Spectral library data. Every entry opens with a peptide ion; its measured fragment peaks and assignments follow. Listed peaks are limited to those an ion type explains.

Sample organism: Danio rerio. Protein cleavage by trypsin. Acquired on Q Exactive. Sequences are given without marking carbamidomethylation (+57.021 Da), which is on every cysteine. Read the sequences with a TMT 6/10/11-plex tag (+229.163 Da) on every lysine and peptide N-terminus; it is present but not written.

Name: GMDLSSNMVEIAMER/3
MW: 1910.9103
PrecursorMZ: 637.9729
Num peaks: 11
102.056 17 imm. E
104.053 15 imm. M
175.120 23 y1
230.170 45 intact tag
506.242 17 y4
533.260 100 b3
619.324 19 y5
646.345 20 b4
733.374 21 b5
748.365 50 y6
934.455 35 b7
How sure: 99%

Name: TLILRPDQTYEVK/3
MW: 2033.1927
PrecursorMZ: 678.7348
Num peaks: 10
136.076 16 imm. Y
230.170 100 intact tag
376.277 35 y1
444.302 19 b2
475.345 37 y2
519.829 14 b7++
557.387 31 b3
604.386 12 y3
780.438 14 b11++
1038.651 17 b7
How sure: 99%